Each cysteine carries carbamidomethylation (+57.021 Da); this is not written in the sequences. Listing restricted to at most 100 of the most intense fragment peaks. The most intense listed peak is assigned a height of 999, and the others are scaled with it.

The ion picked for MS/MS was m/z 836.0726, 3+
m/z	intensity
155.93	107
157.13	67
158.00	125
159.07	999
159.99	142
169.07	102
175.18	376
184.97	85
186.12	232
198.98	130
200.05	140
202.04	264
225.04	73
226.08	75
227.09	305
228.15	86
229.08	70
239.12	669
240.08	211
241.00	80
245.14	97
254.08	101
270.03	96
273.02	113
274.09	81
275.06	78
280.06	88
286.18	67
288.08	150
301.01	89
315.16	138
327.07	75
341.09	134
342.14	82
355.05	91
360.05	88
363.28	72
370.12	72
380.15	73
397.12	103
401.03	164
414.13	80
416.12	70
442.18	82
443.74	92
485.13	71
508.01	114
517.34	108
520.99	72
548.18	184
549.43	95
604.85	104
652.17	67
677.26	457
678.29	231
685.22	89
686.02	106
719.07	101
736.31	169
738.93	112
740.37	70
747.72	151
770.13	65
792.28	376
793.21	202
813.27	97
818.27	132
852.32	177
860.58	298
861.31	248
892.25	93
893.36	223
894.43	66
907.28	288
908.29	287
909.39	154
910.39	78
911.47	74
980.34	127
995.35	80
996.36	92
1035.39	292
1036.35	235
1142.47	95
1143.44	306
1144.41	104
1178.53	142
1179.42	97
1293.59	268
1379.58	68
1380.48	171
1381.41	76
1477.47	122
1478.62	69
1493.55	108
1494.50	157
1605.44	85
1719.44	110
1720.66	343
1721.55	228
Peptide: ANWSNITPENSNE[Methyl]KDDEFIIR (confidence 0.85)
PTMs: methylation on E13
Elemental formula: C108H164N30O39
Monoisotopic mass: 2505.1772 Da
Error: +7.5 ppm
Matched intensity: 37%
Bonds covered: 12 of 20
Neutral mass: 2505.196 Da
Stretches of unproven order: A1-T7, P8-E9, S11-N12
Peak annotations: 158.00 a2 or y1-17, 159.07 imm W, 175.18 y1, 270.03 y2-18, 288.08 y2, 355.05 b3-17, 401.03 y3, 548.18 y4, 677.26 y5, 678.29 y5 isotope, 736.31 b13^2, 747.72 y12^2, 770.13 b7-17, 792.28 y6, 793.21 y6 isotope, 860.58 y14^2, 907.28 y7, 980.34 b17^2, 995.35 b9-18, 996.36 b9-17, 1035.39 y8, 1036.35 y8 isotope, 1178.53 y9, 1179.42 y9 isotope, 1379.58 y11, 1493.55 y12

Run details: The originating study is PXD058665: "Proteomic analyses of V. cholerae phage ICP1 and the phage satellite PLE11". The study's record names Vibrio cholerae O1 biovar El Tor str. N16961 and Vibrio phage ICP1_2006_E. Conditions of this sample: strain: ICP1_2006_Dha_E deltaCRISPR deltacas2-3; material: purified ICP1 virions; genotype: PLE-negative host; treatment: infection with ICP1_2006_Dha_E deltaCRISPR deltacas2-3 at MOI 2.5. Cleaved with trypsin. Spectra were acquired by HCD fragmentation; the instrument was Orbitrap Fusion Lumos. The fragment scans are low resolution (about ±0.5 m/z).